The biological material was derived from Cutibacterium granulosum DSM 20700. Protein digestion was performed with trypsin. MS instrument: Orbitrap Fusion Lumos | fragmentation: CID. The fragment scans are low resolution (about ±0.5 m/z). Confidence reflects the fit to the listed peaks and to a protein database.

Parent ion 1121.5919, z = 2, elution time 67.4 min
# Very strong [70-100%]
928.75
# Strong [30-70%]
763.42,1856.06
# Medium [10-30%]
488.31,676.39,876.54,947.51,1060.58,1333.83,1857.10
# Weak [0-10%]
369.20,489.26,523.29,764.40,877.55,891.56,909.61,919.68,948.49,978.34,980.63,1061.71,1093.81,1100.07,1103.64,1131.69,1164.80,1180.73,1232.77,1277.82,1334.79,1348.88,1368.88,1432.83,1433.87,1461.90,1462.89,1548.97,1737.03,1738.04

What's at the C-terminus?
Arginine (R).

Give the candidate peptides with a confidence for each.
VTSVPGPTAVTTALAISGMPTDR
How sure: 0.99
Other contenders: -

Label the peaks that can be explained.
488.31 y4, 676.39 y6 +GM, 763.42 y7 +S, 876.54 y8 +I, 947.51 y9 +A, 1060.58 y10 +L, 1131.69 y11 +A, 1232.77 y12 +T, 1333.83 y13 +T, 1432.83 y14 +V, 1856.06 y19, 928.75 y19 2+, 978.34 y20 2+ +V, 909.61 b10, 919.68 y19-H2O 2+, 369.20 b4-H2O, 523.29 b6-H2O, 891.56 b10-H2O, 1093.81 b12-H2O, 1164.80 b13-H2O, 1277.82 b14-H2O, 1348.88 b15-H2O, 1461.90 b16-H2O, 1548.97 b17-H2O, 1737.03 b19-H2O, 489.26 y4 isotope, 764.40 y7 isotope, 877.55 y8 isotope, 948.49 y9 isotope, 1061.71 y10 isotope, 1334.79 y13 isotope, 1433.87 y14 isotope, 1462.89 b16-H2O isotope, 1857.10 y19 isotope

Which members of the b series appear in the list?
b10.

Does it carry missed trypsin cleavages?
None were missed.

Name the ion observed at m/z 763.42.
m/z 763.42 is assigned as y7, that is, the last 7 residues (SGMPTDR), charge 1+.

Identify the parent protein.
Ribosomal RNA small subunit methyltransferase I (rsmI, U1F766), residues 106 to 128.